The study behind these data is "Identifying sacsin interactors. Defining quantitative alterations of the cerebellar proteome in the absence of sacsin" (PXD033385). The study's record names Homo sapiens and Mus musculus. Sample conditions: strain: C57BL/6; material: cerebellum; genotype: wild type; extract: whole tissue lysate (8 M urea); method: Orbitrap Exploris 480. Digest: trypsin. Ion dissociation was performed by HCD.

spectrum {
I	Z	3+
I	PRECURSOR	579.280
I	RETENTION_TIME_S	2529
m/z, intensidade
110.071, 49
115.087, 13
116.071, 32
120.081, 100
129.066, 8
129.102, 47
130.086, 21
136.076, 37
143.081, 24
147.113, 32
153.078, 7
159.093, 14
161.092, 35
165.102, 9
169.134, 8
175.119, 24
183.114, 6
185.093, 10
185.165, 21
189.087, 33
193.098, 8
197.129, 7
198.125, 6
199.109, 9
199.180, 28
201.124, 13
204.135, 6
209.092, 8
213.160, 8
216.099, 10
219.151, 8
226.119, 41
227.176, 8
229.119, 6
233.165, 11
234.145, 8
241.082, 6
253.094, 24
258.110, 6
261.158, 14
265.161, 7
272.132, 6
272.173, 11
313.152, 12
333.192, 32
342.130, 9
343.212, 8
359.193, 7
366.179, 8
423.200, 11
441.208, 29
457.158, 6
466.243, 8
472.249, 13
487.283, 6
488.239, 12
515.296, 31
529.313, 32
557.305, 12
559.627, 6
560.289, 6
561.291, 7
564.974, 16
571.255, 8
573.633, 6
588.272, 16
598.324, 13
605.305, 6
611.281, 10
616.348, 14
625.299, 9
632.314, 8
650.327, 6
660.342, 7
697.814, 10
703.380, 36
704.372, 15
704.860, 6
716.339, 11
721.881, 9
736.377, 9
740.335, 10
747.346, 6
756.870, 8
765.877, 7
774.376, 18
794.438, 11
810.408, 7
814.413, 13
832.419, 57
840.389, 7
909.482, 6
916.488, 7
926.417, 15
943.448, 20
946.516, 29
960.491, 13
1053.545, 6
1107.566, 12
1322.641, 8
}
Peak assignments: {"imm. F": 120.081, "y1-H2O": 129.102, "y1-NH3": 130.086, "y1": 147.113, "imm. W": 159.093, "a2": 161.092, "b2": 189.087, "y4++": 265.161, "int. PQS": 313.152, "y2": 333.192, "int. PQSQ": 441.208, "y4": 529.313, "b6-H2O": 611.281, "y5": 616.348, "y6": 703.380, "int. PQSQFQ": 716.339, "y13++": 774.376, "y7-H2O": 814.413, "y7": 832.419, "y8-NH3": 943.448, "y11": 1322.641}
Putative IDs:
  STPQSQFQESSPVWK (confidence 99%)
Mods: none
Elemental formula: C77H114N20O26
Calculated mass: 1734.8213 Da
Bonds covered: 8 of 14
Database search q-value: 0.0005
Protein match: Methylmalonyl-CoA epimerase, mitochondrial (Mcee, Q9D1I5)
Protein positions: 32-46
Order not shown by the fragments: S1-T2, P3-Q4, S5-Q8, P12-V13